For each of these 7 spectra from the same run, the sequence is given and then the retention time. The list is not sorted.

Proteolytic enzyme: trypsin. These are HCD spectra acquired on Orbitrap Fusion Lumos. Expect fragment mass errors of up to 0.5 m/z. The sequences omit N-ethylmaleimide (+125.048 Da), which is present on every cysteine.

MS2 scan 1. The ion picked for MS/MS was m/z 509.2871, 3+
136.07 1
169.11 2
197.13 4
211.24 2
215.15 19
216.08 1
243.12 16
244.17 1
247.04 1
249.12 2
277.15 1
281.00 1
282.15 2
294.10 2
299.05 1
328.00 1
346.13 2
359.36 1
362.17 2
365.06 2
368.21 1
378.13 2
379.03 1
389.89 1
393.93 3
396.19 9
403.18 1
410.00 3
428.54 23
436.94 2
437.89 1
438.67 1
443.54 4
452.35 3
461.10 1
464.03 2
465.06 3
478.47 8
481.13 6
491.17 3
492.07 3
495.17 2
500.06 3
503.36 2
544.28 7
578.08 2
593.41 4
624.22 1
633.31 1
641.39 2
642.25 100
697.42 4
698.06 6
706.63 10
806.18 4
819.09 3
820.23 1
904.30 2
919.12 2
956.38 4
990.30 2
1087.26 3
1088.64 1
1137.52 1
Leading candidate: IEPVMHIIDIAFK (confidence 99%)
Assignments: 642.25: y_11^2 | 428.54: y_11^3 | 215.15: a_2 | 243.12: b_2 | 706.63: y_6 or y_12^2 | 396.19: y_10^3 | 478.47: y_4 | 544.28: y_9^2 | 698.06: y_12-18^2 | 593.41: y_5 | 956.38: y_8
Eluted at 106.4 min

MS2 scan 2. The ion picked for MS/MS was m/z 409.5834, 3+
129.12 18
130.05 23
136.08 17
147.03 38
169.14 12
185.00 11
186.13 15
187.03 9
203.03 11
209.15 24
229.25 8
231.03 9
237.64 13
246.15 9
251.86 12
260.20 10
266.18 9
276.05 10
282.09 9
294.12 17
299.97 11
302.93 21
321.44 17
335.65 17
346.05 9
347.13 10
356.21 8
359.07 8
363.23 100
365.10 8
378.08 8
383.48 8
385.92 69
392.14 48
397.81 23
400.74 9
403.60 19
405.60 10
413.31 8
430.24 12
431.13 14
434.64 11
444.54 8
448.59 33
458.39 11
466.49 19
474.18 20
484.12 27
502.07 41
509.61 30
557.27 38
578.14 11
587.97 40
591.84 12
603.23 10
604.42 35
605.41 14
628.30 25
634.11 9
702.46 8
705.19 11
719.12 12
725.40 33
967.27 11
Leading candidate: AHGVHPALIALK (confidence 99%)
Assignments: 363.23: y_7^2 | 385.92: y_11^3 | 392.14: b_8^2 | 502.07: b_5 | 557.27: y_5 | 147.03: y_1 | 448.59: b_9^2 | 725.40: y_7 | 509.61: y_10^2 | 484.12: b_5-18 or b_10^2 | 628.30: y_6 | 209.15: b_2 | 474.18: a_5 | 403.60: p-18^3 | 335.65: b_7^2 | 321.44: y_9^3 | 299.97: b_6^2 | 347.13: b_4-18 | 260.20: y_2 | 266.18: b_3 | 365.10: b_4
Eluted at 18.9 min

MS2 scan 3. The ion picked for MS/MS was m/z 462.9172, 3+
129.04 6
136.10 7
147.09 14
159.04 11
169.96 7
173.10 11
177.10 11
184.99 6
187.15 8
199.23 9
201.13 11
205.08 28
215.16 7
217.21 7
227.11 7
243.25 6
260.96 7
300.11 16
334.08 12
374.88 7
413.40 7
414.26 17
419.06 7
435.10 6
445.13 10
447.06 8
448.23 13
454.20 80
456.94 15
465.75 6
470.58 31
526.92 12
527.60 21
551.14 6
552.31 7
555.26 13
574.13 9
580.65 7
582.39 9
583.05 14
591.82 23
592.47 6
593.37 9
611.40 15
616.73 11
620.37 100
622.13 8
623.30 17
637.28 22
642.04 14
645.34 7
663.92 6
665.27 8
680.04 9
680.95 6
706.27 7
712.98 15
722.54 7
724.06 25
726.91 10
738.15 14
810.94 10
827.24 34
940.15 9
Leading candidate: FGELLNASHASLK (confidence 99%)
Assignments: 620.37: y_12^2 | 827.24: y_8 | 470.58: y_9^2 | 205.08: b_2 | 591.82: y_11^2 | 527.60: y_10^2 | 414.26: y_8^2 | 456.94: p-18^3 | 611.40: y_12-18^2 | 147.09: y_1 | 555.26: y_5 | 334.08: b_3 | 177.10: a_2 | 447.06: b_4 | 129.04: y_1-18
Eluted at 41.8 min

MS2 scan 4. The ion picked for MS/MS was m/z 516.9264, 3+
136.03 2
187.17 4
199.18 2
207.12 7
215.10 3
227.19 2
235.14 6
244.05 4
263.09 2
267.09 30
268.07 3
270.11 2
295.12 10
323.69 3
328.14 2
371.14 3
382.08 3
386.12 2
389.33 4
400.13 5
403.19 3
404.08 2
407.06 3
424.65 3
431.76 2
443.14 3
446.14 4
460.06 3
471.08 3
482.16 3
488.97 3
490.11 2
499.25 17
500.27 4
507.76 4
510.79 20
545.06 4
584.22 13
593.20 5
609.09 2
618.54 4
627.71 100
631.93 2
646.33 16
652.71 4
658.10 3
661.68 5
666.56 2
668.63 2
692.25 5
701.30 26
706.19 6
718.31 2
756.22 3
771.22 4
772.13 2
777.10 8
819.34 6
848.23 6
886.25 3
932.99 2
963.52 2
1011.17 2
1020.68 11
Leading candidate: FFSFGDAMFVRPK (confidence 99%)
Assignments: 627.71: y_11^2 | 267.09: a_2 | 701.30: b_6 or y_12^2 | 510.79: y_9^2 | 499.25: y_4 | 646.33: y_5 | 584.22: y_10^2 | 1020.68: y_9 | 295.12: b_2 | 777.10: y_6 | 400.13: y_3 | 389.33: y_6^2 | 500.27: y_4 M+1 | 244.05: y_2 | 424.65: y_7^2 | 963.52: y_8
Eluted at 88.0 min

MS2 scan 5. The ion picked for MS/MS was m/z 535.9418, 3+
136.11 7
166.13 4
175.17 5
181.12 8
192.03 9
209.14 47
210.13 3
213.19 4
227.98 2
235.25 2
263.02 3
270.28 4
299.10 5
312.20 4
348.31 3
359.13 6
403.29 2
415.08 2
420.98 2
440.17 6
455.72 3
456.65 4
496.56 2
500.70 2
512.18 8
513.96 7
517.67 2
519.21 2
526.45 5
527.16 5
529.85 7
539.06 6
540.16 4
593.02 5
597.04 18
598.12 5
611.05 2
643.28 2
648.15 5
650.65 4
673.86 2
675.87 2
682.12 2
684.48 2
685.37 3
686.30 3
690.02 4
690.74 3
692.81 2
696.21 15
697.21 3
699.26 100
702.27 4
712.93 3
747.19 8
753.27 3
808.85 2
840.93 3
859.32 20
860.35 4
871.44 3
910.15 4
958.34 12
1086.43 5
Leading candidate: AHPDVQVYVGHLDR (confidence 99%)
Assignments: 699.26: y_12^2 | 209.14: b_2 | 859.32: y_7 | 597.04: y_5 | 696.21: y_6 | 958.34: y_8 | 192.03: b_2-17 | 747.19: b_7 | 1086.43: y_9 | 648.15: b_6 | 598.12: y_5 M+1 | 650.65: y_11^2 | 860.35: y_7 M+1 | 697.21: y_6 M+1 | 455.72: b_8^2
Eluted at 29.5 min

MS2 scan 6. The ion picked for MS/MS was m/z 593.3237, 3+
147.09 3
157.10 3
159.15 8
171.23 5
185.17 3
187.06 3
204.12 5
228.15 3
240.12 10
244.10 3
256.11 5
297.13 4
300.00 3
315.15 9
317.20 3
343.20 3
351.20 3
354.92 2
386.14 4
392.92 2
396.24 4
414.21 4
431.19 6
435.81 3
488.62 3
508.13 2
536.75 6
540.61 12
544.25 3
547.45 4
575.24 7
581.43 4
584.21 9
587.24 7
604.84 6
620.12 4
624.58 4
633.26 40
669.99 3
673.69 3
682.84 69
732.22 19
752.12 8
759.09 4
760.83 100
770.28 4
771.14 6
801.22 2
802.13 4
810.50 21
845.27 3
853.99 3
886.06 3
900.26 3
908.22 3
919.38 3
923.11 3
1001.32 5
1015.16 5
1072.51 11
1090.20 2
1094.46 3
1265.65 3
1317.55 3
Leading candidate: ASVGVVGNGEHNLINIGK (confidence 99%)
Assignments: 760.83: y_15^2 | 682.84: y_13^2 | 633.26: y_12^2 | 810.50: y_16^2 | 732.22: y_14^2 | 540.61: y_16^3 | 240.12: b_3-18 | 315.15: b_4 | 431.19: y_4 | 604.84: y_11^2 | 204.12: y_2 | 396.24: b_5-18 | 297.13: b_4-18 | 1265.65: y_12 | 187.06: y_2-17 | 853.99: y_17^2 | 147.09: y_1 | 317.20: y_3 | 1094.46: y_10 | 544.25: y_5 | 435.81: b_10^2
Eluted at 50.6 min

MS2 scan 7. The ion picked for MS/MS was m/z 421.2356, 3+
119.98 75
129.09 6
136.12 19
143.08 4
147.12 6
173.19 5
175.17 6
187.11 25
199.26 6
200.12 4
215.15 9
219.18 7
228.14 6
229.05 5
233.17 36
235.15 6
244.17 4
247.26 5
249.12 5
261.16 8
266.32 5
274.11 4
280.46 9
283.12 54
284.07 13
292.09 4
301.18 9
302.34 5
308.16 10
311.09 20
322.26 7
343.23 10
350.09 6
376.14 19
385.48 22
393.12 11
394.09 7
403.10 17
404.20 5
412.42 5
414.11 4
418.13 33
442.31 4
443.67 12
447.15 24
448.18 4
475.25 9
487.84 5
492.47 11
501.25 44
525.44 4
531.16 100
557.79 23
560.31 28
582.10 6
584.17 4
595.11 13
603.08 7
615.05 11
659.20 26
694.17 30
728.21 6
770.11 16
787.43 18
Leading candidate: FIDVQVIYHK (confidence 99%)
Assignments: 119.98: imm(F) | 501.25: y_8^2 | 233.17: a_2 | 560.31: y_4 | 659.20: y_5 | 447.15: y_3 | 557.79: y_9^2 | 376.14: b_3 | 136.12: imm(Y) | 787.43: y_6 | 284.07: y_2 | 443.67: y_7^2 | 475.25: b_4 | 261.16: b_2 | 147.12: y_1 | 129.09: y_1-18 | 448.18: y_3 M+1
Eluted at 54.1 min